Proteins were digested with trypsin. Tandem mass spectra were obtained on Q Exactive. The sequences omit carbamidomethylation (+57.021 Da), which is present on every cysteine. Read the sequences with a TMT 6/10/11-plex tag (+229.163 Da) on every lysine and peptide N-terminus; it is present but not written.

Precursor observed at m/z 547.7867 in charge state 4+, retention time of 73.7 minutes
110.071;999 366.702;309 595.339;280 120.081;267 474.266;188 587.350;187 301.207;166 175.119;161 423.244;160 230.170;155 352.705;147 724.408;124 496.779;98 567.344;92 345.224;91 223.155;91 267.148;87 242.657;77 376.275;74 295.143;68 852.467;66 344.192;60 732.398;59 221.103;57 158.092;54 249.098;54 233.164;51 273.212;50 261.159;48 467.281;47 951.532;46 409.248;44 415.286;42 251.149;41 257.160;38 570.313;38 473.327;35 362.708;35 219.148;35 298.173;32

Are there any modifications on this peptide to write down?
Yes, it bears phosphorylation on S3.

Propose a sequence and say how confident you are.
APS[Phospho]QHIFFVQHIEAVR (near certain, 99%)

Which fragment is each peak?
y1 at 175.119; y3 at 345.224; y4 at 474.266; y5 at 587.350; y6 at 724.408; y6^2+ at 362.708; y7 at 852.467; y8 at 951.532; b1 at 301.207; y1-NH3 at 158.092; y2-NH3 at 257.160; b3-H3PO4 at 467.281; b4-H3PO4 at 595.339; b5-H3PO4 at 732.398; b5-H3PO4^2+ at 366.702; b6-H3PO4^2+ at 423.244; b7-H3PO4^2+ at 496.779; b8-H3PO4^2+ at 570.313; a1 at 273.212; HI-CO internal at 223.155; IF-CO internal at 233.164; HI internal at 251.149; IF internal at 261.159; FF-CO internal at 267.148; FF internal at 295.143; imm(H) at 110.071; imm(F) at 120.081; intact tag at 230.170

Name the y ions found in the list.
y1, y3, y4, y5, y6, y7 and y8.

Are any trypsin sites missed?
None present.

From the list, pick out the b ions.
b1.

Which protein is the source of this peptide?
1-phosphatidylinositol 4,5-bisphosphate phosphodiesterase delta-3 (PLCD3, Q8N3E9), residues 103 to 118.